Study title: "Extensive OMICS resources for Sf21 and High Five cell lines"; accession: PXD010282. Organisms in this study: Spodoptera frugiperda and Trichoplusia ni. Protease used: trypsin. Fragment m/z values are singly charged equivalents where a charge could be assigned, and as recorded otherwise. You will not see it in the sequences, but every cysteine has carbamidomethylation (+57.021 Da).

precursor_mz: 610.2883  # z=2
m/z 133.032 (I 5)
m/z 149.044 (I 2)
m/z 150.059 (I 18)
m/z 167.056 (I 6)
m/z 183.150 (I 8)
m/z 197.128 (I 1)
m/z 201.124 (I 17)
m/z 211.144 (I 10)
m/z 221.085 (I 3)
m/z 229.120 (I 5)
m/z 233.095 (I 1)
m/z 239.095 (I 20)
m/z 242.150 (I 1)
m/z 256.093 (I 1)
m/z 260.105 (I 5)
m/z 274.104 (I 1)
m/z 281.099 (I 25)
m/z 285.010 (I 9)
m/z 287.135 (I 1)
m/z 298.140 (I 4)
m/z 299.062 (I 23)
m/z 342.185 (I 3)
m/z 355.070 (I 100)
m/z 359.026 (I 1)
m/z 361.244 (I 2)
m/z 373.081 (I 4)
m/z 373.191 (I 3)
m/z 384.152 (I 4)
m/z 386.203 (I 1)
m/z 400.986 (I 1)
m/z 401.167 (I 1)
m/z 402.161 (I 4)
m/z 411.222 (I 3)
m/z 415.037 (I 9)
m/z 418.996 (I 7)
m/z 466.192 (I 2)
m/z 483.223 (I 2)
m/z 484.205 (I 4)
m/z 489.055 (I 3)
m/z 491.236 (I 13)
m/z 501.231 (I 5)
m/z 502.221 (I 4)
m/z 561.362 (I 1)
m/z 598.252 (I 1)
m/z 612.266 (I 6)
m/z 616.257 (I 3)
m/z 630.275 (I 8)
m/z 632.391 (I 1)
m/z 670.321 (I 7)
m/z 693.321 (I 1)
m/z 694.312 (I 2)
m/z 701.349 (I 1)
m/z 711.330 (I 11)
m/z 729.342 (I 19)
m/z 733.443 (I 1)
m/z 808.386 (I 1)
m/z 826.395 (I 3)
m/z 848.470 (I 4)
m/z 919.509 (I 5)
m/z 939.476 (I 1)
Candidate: DIDGTQVPIMM
Estimated confidence: 99%
PTMs: none
Calculated monoisotopic mass: 1218.5624 Da
Intensity explained: 35%
Bond coverage: 7 of 10
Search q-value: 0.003
Neutral mass: 1218.562 Da
Order not fixed by the main ion series: D1-I2, D3-G4, T5-Q6
Fragment assignments: 150.059 y1, 201.124 a2, 229.120 b2, 256.093 internal DGT-H2O, 274.104 internal DGT, 281.099 y2, 287.135 internal GTQ, 342.185 internal PIM, 386.203 internal GTQV, 401.167 b4, 402.161 internal DGTQ, 484.205 b5-H2O, 491.236 y4, 612.266 b6-H2O, 630.275 b6, 701.349 a7, 711.330 b7-H2O, 729.342 b7, 808.386 b8-H2O, 826.395 b8, 939.476 b9